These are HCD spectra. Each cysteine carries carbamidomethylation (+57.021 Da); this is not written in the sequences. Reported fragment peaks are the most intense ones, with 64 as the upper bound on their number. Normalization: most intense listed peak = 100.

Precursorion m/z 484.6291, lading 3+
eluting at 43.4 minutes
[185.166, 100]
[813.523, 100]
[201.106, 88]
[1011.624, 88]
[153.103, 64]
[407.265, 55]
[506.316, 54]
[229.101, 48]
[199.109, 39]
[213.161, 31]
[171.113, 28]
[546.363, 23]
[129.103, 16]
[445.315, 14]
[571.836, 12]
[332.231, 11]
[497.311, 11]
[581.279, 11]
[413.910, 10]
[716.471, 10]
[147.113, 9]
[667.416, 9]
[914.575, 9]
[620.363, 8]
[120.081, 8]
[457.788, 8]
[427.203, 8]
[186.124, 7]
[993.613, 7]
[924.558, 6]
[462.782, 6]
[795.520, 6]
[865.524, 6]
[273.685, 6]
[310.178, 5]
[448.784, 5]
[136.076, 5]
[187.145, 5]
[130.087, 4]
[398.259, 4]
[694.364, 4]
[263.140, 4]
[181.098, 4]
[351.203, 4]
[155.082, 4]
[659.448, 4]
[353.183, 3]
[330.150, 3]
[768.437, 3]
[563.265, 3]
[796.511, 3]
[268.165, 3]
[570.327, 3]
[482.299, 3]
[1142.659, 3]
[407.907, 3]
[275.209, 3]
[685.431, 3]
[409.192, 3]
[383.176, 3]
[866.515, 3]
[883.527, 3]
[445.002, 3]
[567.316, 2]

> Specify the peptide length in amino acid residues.
14 residues.

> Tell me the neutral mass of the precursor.
With 1.00728 as the proton mass, (m/z − 1.00728) × 3 = 1450.865 Da.

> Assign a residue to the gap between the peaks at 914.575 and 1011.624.
Here the gap is 97.049, a match for proline (P) with its residue mass of 97.053.

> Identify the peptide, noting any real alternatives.
LVPMPTPGLTLGKK
Chance of being right: 99%

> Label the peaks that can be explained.
y(1)-H2O 129.103
y(1)-NH3 130.087
y(1) 147.113
internal PG 155.082
internal GL 171.113
internal PT-H2O 181.098
a(2) 185.166
internal GK 186.124
internal PT 199.109
internal PM-CO 201.106
b(2) 213.161
internal PM 229.101
internal PGL 268.165
y(5) 2+ 273.685
y(2) 275.209
internal MPT 330.150
y(3) 332.231
internal PTPG 353.183
y(8)-H2O 2+ 398.259
y(8) 2+ 407.265
y(12) 3+ 413.910
internal PMPT 427.203
y(4) 445.315
y(9)-H2O 2+ 448.784
y(9) 2+ 457.788
internal PGLTL 482.299
y(10)-H2O 2+ 497.311
y(10) 2+ 506.316
y(5) 546.363
internal PTPGLT 567.316
y(11) 2+ 571.836
internal PMPTPG 581.279
y(12) 2+ 620.363
y(6) 659.448
y(7) 716.471
y(8)-H2O 795.520
y(8) 813.523
y(9) 914.575
y(10)-H2O 993.613
y(10) 1011.624
y(11) 1142.659